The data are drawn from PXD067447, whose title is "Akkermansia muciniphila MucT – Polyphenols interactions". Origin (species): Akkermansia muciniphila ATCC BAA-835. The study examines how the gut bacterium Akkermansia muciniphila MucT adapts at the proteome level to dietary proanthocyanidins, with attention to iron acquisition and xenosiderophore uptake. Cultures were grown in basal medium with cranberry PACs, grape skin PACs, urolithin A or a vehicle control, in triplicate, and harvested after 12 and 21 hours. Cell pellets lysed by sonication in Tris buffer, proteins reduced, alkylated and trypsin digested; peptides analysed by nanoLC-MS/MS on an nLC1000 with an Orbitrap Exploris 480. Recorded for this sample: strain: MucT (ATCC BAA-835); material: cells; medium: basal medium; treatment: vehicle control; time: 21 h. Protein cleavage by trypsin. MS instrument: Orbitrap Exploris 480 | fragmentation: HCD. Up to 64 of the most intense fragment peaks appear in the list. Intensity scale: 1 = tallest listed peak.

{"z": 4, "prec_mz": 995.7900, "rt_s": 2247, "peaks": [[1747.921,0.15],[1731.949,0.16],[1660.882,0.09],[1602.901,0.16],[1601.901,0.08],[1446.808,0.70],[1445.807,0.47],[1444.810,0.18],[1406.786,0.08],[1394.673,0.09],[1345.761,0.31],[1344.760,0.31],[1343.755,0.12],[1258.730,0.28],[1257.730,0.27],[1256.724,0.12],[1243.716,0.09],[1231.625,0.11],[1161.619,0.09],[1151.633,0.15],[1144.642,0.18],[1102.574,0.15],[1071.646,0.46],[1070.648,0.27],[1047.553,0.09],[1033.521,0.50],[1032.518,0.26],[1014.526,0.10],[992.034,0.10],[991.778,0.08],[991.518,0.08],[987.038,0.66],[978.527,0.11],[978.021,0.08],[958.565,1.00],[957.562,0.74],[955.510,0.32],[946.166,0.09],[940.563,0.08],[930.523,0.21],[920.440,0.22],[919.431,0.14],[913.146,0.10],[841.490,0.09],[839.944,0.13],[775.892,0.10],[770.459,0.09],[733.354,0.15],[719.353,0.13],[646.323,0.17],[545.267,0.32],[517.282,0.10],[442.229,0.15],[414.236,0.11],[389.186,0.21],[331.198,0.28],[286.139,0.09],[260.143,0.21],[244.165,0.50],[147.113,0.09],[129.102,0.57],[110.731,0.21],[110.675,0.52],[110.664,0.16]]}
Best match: KAAEVGQELSASHELKPIAQETQKYVGFVAPNLWIK, 90%
Monoisotopic mass: 3979.1207 Da; Precursor error: +2.5 ppm; Explained intensity: 16%; Backbone bonds with an ion: 10 of 35; Organism: Akkermansia muciniphila
Matched peaks:
* 129.102 = y1-H2O
* 147.113 = y1
* 646.323 = b13-NH3^2+
* 719.353 = b14^2+
* 770.459 = y6
* 775.892 = b15^2+
* 839.944 = b16^2+
* 841.490 = y7
* 913.146 = b25^3+
* 940.563 = y8
* 946.166 = b26^3+
* 991.518 = precursor-NH3^4+
* 1144.642 = y10
* 1151.633 = y20^2+
* 1243.716 = y11
* 1406.786 = y12
* 1660.882 = b16-H2O
Probable co-eluting peptide: MKEGVTSWLPTTLTLSPK (2+), giving y2 244.165, b2 260.143, y3 331.198, b3 389.186, b7 733.354, b8 919.431, y9 957.562, b9 1032.518, y10 1070.648, y11 1256.724, y12 1343.755, y13 1444.810